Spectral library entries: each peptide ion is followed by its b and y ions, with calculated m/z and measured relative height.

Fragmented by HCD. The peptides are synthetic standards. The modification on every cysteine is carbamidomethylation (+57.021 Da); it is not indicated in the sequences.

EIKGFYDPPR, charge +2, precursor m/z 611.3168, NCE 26
175.1190: I = 5 = y1
243.1339: I = 2 = b2
272.1717: I = 1 = y2
369.2245: I = 100 = y3
371.2289: I = 1 = b3
428.2504: I = 2 = b4
484.2514: I = 2 = y4
490.2534: I = 25 = y8^2
546.7955: I = 7 = y9^2
575.3188: I = 3 = b5
647.3148: I = 6 = y5
738.3821: I = 1 = b6
794.3832: I = 5 = y6
851.4046: I = 26 = y7
853.4091: I = 34 = b7
979.4996: I = 7 = y8

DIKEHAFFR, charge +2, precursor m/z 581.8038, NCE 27
175.1190: I = 7 = y1
229.1183: I = 4 = b2
322.1874: I = 5 = y2
339.1795: I = 4 = y5^2
357.2133: I = 5 = b3
403.7008: I = 4 = y6^2
467.7483: I = 100 = y7^2
469.2558: I = 10 = y3
486.2558: I = 15 = b4
524.2903: I = 77 = y8^2
540.2929: I = 20 = y4
623.3148: I = 7 = b5
677.3518: I = 50 = y5
694.3519: I = 4 = b6
806.3944: I = 67 = y6
841.4203: I = 3 = b7
934.4894: I = 21 = y7
988.4887: I = 3 = b8

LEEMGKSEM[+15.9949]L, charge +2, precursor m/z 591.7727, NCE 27
132.1019: I = 5 = y1
243.1339: I = 94 = b2
279.1373: I = 12 = y2
372.1765: I = 34 = b3
406.1880: I = 1 = y7^2
408.1799: I = 1 = y3
452.7077: I = 2 = b8^2
470.7094: I = 1 = y8^2
495.2119: I = 4 = y4
503.2170: I = 6 = b4
526.2253: I = 10 = b9^2
535.2307: I = 3 = y9^2
623.3069: I = 5 = y5
680.3284: I = 50 = y6
688.3334: I = 1 = b6
811.3688: I = 46 = y7
904.4081: I = 8 = b8
940.4114: I = 100 = y8
1051.4435: I = 12 = b9
1069.4540: I = 25 = y9

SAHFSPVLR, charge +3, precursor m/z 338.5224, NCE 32
175.1190: I = 100 = y1
242.6657: I = 7 = y4^2
288.2030: I = 98 = y2
296.1353: I = 47 = b3
314.1479: I = 6 = b6^2
387.2714: I = 44 = y3
443.2037: I = 15 = b4
484.3242: I = 25 = y4
530.2358: I = 29 = b5
571.3562: I = 5 = y5

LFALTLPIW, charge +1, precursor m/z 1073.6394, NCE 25
205.0972: I = 2 = y1
261.1598: I = 2 = b2
318.1812: I = 3 = y2
332.1969: I = 11 = b3
415.2340: I = 98 = y3
445.2809: I = 10 = b4
528.3181: I = 100 = y4
546.3286: I = 42 = b5
629.3657: I = 2 = y5
659.4127: I = 37 = b6
742.4498: I = 1 = y6
756.4655: I = 5 = b7
813.4869: I = 1 = y7
869.5495: I = 3 = b8

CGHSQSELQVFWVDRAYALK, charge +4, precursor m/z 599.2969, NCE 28
147.1128: I = 21 = y1
260.1969: I = 13 = y2
285.6081: I = 5 = b5^2
329.1241: I = 7 = b6^2
331.2340: I = 6 = y3
355.1183: I = 8 = b3
393.6454: I = 25 = b7^2
418.7349: I = 2 = y7^2
423.5644: I = 3 = y10^3
442.1503: I = 5 = b4
450.1874: I = 20 = b8^2
468.2691: I = 12 = y8^2
514.2167: I = 14 = b9^2
561.3087: I = 37 = y9^2
563.7509: I = 3 = b10^2
570.2089: I = 18 = b5
634.8430: I = 100 = y10^2
657.2409: I = 12 = b6
684.3771: I = 97 = y11^2
721.4355: I = 6 = y6
748.4064: I = 71 = y12^2
786.2835: I = 74 = b7
804.9485: I = 26 = y13^2
836.4625: I = 6 = y7
869.4698: I = 3 = y14^2
899.3676: I = 21 = b8
912.9858: I = 2 = y15^2
935.5309: I = 9 = y8
1027.4261: I = 9 = b9
1121.6102: I = 7 = y9
1126.4946: I = 2 = b10
1268.6786: I = 6 = y10

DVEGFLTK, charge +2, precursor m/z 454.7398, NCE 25
147.1128: I = 4 = y1
215.1026: I = 44 = b2
248.1605: I = 14 = y2
254.6601: I = 1 = y4^2
344.1452: I = 3 = b3
347.6921: I = 1 = y6^2
361.2445: I = 6 = y3
397.2263: I = 3 = y7^2
401.1667: I = 1 = b4
508.3130: I = 3 = y4
548.2351: I = 1 = b5
565.3344: I = 33 = y5
661.3192: I = 1 = b6
694.3770: I = 100 = y6
762.3668: I = 1 = b7
793.4454: I = 1 = y7

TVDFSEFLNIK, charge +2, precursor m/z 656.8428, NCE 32
147.1128: I = 11 = y1
201.1234: I = 59 = b2
260.1969: I = 7 = y2
316.1503: I = 45 = b3
374.2398: I = 26 = y3
463.2187: I = 2 = b4
487.3239: I = 18 = y4
499.2713: I = 1 = y8^2
550.2507: I = 1 = b5
634.3923: I = 30 = y5
679.2933: I = 1 = b6
763.4349: I = 19 = y6
850.4669: I = 42 = y7
939.4458: I = 1 = b8
997.5353: I = 32 = y8
1112.5623: I = 100 = y9
1211.6306: I = 1 = y10

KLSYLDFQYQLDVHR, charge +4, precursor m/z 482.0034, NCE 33
156.5926: I = 3 = y2^2
175.1190: I = 76 = y1
206.1268: I = 16 = y3^2
242.1863: I = 18 = b2
263.6403: I = 6 = y4^2
303.1865: I = 2 = b5^2
310.8312: I = 4 = y7^3
312.1779: I = 53 = y2
320.1823: I = 9 = y5^2
329.2183: I = 14 = b3
360.7000: I = 2 = b6^2
384.2116: I = 14 = y6^2
402.5403: I = 2 = y9^3
411.2463: I = 66 = y3
465.7432: I = 37 = y7^2
492.2816: I = 84 = b4
526.2732: I = 80 = y4
529.7725: I = 7 = y8^2
603.3067: I = 13 = y9^2
605.3657: I = 24 = b5
639.3573: I = 100 = y5
660.8202: I = 4 = y10^2
720.3926: I = 73 = b6
767.4158: I = 39 = y6
867.4611: I = 7 = b7
930.4792: I = 25 = y7
995.5197: I = 2 = b8
1058.5377: I = 2 = y8

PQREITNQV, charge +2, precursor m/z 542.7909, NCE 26
118.0863: I = 4 = y1
226.1186: I = 8 = b2
246.1448: I = 21 = y2
312.6768: I = 2 = b5^2
360.1878: I = 9 = y3
363.2007: I = 6 = b6^2
382.2197: I = 5 = b3
420.2221: I = 30 = b7^2
461.2354: I = 9 = y4
484.2514: I = 100 = b8^2
511.2623: I = 15 = b4
624.3464: I = 37 = b5
725.3940: I = 34 = b6
839.4370: I = 63 = b7
859.4632: I = 9 = y7
967.4955: I = 12 = b8
987.5218: I = 8 = y8

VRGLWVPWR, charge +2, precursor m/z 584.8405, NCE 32
175.1190: I = 83 = y1
256.1768: I = 24 = b2
313.1983: I = 4 = b3
356.2187: I = 4 = b6^2
361.1983: I = 4 = y2
404.7451: I = 4 = b7^2
426.2823: I = 7 = b4
458.2510: I = 47 = y3
535.3063: I = 11 = y8^2
557.3195: I = 20 = y4
612.3616: I = 18 = b5
711.4301: I = 95 = b6
743.3987: I = 34 = y5
856.4828: I = 12 = y6
913.5043: I = 100 = y7
994.5621: I = 39 = b8

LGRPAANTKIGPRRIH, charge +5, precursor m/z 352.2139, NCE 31
156.0768: I = 77 = y1
171.1128: I = 4 = b2
213.1346: I = 19 = y3^2
339.7115: I = 5 = y5^2
368.2223: I = 24 = y6^2
424.7643: I = 100 = y7^2
425.2619: I = 66 = y3
477.6161: I = 5 = y13^3
488.8118: I = 57 = y8^2
539.3356: I = 62 = y9^2
581.3630: I = 9 = y4
596.3571: I = 30 = y10^2
631.8757: I = 12 = y11^2
667.3942: I = 14 = y12^2

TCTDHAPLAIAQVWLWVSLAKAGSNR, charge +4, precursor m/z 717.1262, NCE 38
175.1190: I = 38 = y1
392.1581: I = 9 = b7^2
408.7379: I = 7 = y8^2
433.2154: I = 23 = y4
448.7002: I = 13 = b8^2
452.2540: I = 18 = y9^2
484.2187: I = 29 = b9^2
501.7882: I = 23 = y10^2
504.2525: I = 44 = y5
540.7607: I = 11 = b10^2
594.8278: I = 63 = y11^2
615.2191: I = 23 = b5
632.3475: I = 32 = y6
651.3699: I = 34 = y12^2
686.2562: I = 72 = b6
703.3846: I = 47 = y7
744.4095: I = 46 = y13^2
793.9437: I = 24 = y14^2
816.4686: I = 27 = y8
893.4916: I = 8 = y16^2
896.3931: I = 27 = b8
903.5007: I = 93 = y9
967.4302: I = 100 = b9
1002.5691: I = 64 = y10
1080.5143: I = 20 = b10
1151.5514: I = 15 = b11
1188.6484: I = 58 = y11
1301.7324: I = 19 = y12